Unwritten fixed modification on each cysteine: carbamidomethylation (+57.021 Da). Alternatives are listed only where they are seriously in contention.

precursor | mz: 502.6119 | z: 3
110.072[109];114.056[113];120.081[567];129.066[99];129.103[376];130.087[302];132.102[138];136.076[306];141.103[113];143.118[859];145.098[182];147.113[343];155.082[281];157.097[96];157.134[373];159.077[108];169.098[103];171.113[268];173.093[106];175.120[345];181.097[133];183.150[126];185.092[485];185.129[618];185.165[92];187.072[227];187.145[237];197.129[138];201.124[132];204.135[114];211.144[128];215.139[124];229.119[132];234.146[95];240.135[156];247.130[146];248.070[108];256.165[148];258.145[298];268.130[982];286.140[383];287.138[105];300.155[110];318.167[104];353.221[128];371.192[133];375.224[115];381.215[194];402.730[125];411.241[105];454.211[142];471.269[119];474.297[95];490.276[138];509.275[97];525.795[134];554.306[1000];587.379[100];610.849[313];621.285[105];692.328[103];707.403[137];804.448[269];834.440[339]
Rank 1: (+42.01)-AATLGAGTPPRPQAR (99%)
Precursor error: +1.9 ppm; Bonds covered: 9 of 14; Source protein: Epiplakin (EPPK1, P58107); Residues: 27-41; Taxon: Homo sapiens; Stretches of unproven order: G7-T8, P9-R11, P12-A14
Assignments:
114.056	b1
157.097	a2
175.120	y1
185.092	b2
258.145	a3
268.130	b3-H2O
286.140	b3
287.138	int(GAGT)
381.215	b4-H2O
402.730	y7-NH3 2+
411.241	y7 2+
471.269	y4
490.276	y9 2+
509.275	b6-H2O
525.795	y10 2+
554.306	y11 2+
610.849	y12 2+
707.403	y6-NH3
804.448	y7-NH3

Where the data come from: Sampled organism(s): Homo sapiens. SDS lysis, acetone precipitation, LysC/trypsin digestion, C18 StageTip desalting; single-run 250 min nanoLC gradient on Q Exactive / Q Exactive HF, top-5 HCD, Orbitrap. The sample: material: cell line; strain: CAOV3. Fragmentation type: HCD.